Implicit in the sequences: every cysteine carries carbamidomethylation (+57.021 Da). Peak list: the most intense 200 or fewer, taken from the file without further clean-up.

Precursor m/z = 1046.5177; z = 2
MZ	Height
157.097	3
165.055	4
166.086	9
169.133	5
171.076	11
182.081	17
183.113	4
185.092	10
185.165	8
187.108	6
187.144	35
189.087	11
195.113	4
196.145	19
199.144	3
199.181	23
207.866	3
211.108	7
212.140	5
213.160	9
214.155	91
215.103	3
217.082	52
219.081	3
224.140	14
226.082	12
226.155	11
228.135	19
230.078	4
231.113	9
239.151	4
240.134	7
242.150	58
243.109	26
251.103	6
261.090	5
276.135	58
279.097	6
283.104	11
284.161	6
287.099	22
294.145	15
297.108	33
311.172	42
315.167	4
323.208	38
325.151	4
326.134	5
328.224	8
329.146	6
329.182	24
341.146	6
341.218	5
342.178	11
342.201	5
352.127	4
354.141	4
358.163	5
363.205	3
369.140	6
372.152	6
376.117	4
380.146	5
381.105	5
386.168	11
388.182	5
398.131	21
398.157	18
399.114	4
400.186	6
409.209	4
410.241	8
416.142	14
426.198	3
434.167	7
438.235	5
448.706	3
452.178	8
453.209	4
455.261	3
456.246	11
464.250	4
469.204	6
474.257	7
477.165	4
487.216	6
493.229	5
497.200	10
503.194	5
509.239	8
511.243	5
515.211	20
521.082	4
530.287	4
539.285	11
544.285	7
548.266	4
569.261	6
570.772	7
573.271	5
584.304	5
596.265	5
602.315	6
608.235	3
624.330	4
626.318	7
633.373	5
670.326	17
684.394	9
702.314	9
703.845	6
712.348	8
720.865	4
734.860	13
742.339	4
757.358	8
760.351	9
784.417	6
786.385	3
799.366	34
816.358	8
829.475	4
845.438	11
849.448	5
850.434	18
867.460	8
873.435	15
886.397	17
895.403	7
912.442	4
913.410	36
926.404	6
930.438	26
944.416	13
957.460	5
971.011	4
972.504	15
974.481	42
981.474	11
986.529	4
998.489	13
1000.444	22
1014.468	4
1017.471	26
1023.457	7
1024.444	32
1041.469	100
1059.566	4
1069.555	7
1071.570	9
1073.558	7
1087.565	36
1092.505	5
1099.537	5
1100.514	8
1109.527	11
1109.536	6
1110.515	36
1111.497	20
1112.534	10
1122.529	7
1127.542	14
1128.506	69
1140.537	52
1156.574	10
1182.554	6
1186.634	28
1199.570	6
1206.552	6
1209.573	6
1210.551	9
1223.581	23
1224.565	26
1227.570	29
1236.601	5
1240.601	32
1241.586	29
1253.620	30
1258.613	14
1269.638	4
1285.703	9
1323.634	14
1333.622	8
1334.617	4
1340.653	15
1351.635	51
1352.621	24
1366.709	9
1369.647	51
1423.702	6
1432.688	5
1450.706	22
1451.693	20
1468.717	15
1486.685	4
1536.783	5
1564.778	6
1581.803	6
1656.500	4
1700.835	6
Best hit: QISPPKTDMENQVIITDY (high)
Formula: C91H146N22O32S
Bonds covered: 11 of 17
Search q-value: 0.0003
Taxon: Caenorhabditis elegans
Observed mass: 2091.021 Da
Order not fixed by the main ion series: Q1-I2, P4-D8, M9-E10
Fragment annotation: 214.155 [a(2)] | 242.150 [b(2)] | 1351.635 [b(12)-H2O] | 1369.647 [b(12)] | 311.172 [b(3)-H2O] | 323.208 [int. PPK] | 1110.515 [b(10)-NH3] | 297.108 [y(2)] | 1241.586 [b(11)] | 1224.565 [b(11)-NH3] | 329.182 [b(3)] | 1352.621 [b(12)-NH3] | 1223.581 [b(11)-H2O] | 1450.706 [b(13)-H2O] | 398.157 [y(3)] | 850.434 [b(8)-NH3] | 670.326 [int. PPKTDM] | 182.081 [y(1)] | 1468.717 [b(13)] | 224.140 [b(2)-H2O] | 1127.542 [b(10)] | 734.860 [b(13)(2+)] | 342.178 [int. NQV] | 1109.527 [b(10)-H2O] | 539.285 [int. PPKTD] | 981.474 [b(9)-NH3] | 702.314 [int. PKTDME] | 410.241 [int. SPPK] | 867.460 [b(8)] | 328.224 [int. IIT] | 279.097 [y(2)-H2O] | 1564.778 [b(14)-NH3] | 1581.803 [b(14)] | 372.152 [int. ENQ] | 633.373 [b(6)-H2O] | 341.218 [int. QVI] | 493.229 [y(4)-H2O] | 573.271 [int. PKTDM] | 849.448 [b(8)-H2O] | 511.243 [y(4)] | 503.194 [int. MENQ] | 380.146 [y(3)-H2O] | 354.141 [int. ENQ-H2O] | 409.209 [b(4)-NH3] | 376.117 [int. DME] | 477.165 [int. TDME] | 624.330 [y(5)] | 455.261 [int. NQVI]

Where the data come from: The sample originates from Caenorhabditis elegans. Experimental condition: strain: syp-4::ha(ie29); gfp::cosa-1(meIs8); genotype: HA-tagged SYP-4, GFP-tagged COSA-1; material: meiotic nuclei from germline; time: young adult (48 hours after L1); medium: peptone-enriched nematode growth medium with E. coli OP50; treatment: bait: anti-HA antibody (SYP-4::HA); extract: anti-HA immunoprecipitation, in-gel digestion. Proteins were cut into peptides with chymotrypsin.